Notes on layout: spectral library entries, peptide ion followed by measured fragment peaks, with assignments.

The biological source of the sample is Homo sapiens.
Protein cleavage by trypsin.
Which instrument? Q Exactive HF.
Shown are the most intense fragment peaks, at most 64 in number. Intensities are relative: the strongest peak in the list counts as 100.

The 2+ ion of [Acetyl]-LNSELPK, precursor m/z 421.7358
110.072	28	?
110.097	6	?
116.071	2	?
120.081	7	?
127.087	2	?
128.107	100	a1
129.067	2	?
129.102	22	y1-H2O
130.087	6	y1-NH3
136.076	3	?
147.113	15	y1
155.081	2	?
171.150	2	?
173.129	2	?
175.120	7	?
181.109	2	?
183.114	8	?
196.145	3	?
197.129	4	?
201.123	4	?
202.083	9	int. NS
207.113	4	?
210.026	3	?
211.010	4	?
211.108	3	?
217.083	5	int. SE
224.141	3	?
225.123	4	?
226.156	12	y2-H2O
229.119	1	?
244.166	74	y2
252.135	2	b2-H2O
253.117	2	b2-NH3
270.146	6	b2
287.646	2	?
296.651	2	?
301.188	4	?
312.156	2	int. SEL-H2O
313.115	2	int. NSE-H2O
314.098	3	?
321.158	2	?
330.168	2	int. SEL
331.126	10	int. NSE
339.167	3	b3-H2O
357.178	2	b3
357.250	10	y3
386.703	5	?
408.211	3	?
429.282	1	?
441.200	3	?
444.209	2	int. NSEL
468.206	2	b4-H2O
469.196	3	b4-NH3
486.220	2	b4
486.294	2	y4
564.282	2	?
573.326	14	y5
583.301	2	?
616.396	2	?
635.340	10	?
657.392	2	?
663.336	9	?
670.345	7	y6-NH3
687.370	16	y6
Chance of being right: 85%